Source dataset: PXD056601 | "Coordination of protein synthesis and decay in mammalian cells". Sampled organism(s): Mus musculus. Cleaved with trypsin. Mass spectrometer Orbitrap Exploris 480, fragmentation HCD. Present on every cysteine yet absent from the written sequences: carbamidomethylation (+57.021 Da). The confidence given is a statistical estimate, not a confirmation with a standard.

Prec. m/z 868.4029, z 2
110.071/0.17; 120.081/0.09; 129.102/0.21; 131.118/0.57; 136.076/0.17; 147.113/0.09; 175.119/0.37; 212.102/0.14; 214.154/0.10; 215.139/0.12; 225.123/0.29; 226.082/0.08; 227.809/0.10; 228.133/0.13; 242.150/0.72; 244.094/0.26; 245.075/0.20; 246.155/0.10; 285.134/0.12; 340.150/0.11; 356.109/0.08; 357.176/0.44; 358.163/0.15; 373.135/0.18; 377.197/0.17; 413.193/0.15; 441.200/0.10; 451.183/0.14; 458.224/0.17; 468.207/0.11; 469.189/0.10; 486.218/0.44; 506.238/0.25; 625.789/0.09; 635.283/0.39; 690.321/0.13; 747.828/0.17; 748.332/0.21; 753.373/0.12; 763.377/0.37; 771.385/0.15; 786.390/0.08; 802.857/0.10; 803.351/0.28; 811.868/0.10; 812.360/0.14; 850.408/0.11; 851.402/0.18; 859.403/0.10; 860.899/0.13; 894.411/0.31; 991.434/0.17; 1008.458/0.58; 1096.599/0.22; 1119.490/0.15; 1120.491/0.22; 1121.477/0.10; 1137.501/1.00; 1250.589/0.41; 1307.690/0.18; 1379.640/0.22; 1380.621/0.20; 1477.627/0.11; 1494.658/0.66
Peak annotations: 175.119 is y1, 214.154 is a2, 225.123 is b2-NH3, 242.150 is b2, 244.094 is internal QD, 245.075 is internal DE, 246.155 is y2, 340.150 is b3-NH3, 357.176 is b3, 358.163 is internal DEI, 373.135 is internal QDE, 377.197 is y3, 458.224 is a4, 468.207 is b4-H2O, 469.189 is b4-NH3, 486.218 is b4, 506.238 is y4, 625.789 is y10++, 635.283 is y5, 690.321 is y11++, 747.828 is y12++, 748.332 is y12++ isotope, 763.377 is y6, 802.857 is y13-H2O++, 803.351 is y13-NH3++, 811.868 is y13++, 859.403 is parent-H2O++, 894.411 is y7, 991.434 is y8-NH3, 1008.458 is y8, 1119.490 is y9-H2O, 1120.491 is y9-NH3, 1137.501 is y9, 1250.589 is y10, 1379.640 is y11, 1477.627 is y12-NH3, 1494.658 is y12
Best hit: LQDEIQ(+0.98)NMKEEMAR
Reliability: near certain, 99%
Mods: deamidation on Q6; Precursor error: -0.2 ppm; Share of listed intensity explained: 71%; Bond coverage: 13 of 13; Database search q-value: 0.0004; Protein: Vimentin (Vim, P20152); Protein's organism: Mus musculus; Precursor neutral mass: 1734.791 Da; Residues whose order the peaks leave open: none